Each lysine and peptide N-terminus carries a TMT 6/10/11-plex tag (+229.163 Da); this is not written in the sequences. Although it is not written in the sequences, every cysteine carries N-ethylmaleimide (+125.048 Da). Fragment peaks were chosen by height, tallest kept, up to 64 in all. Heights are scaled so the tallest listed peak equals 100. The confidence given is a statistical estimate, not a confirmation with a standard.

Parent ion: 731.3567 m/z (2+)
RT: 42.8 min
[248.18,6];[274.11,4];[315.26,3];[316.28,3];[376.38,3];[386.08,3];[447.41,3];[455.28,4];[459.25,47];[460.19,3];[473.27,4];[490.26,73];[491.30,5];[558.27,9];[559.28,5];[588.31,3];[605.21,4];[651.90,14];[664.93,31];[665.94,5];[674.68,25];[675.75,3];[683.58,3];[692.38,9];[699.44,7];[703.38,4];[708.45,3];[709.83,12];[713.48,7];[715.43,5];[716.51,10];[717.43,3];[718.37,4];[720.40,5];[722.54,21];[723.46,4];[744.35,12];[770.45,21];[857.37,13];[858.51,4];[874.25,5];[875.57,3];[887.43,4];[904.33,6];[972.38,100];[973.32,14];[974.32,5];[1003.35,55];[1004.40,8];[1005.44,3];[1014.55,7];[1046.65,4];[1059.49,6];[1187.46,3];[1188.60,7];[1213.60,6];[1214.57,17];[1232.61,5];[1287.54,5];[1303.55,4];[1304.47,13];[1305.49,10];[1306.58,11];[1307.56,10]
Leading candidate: GGDVWLDSCR
Confidence: firm, 99%
Modifications: only the fixed ones
Chemical formula: C60[13C]4H97N16[15N]O20S
Error: +4.6 ppm
Intensity explained: 56%
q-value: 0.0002
Protein: Cell migration-inducing and hyaluronan-binding protein (Cemip, Q8BI06)
Residues: 798-807
Precursor neutral mass: 1460.699 Da
Peak annotations: 386.08 is y2-NH3, 459.25 is b3, 460.19 is b3 M+1, 473.27 is y3-NH3, 490.26 is y3, 491.30 is y3 M+1, 558.27 is b4, 605.21 is y4, 718.37 is y5, 722.54 is precursor-H2O 2+, 744.35 is b5, 857.37 is b6, 858.51 is b6 M+1, 887.43 is y6-NH3, 904.33 is y6, 972.38 is b7, 973.32 is b7 M+1, 1003.35 is y7, 1004.40 is y7 M+1, 1059.49 is b8, 1287.54 is b9

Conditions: Biological source: Mus musculus. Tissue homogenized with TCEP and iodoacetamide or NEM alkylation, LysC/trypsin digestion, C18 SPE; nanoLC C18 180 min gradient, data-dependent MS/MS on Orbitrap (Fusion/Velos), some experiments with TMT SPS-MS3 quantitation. The peptides come from proteins digested with trypsin. Fragmentation: CID; instrument: LTQ Orbitrap Velos. MS2 resolution: low (0.5 m/z tolerance).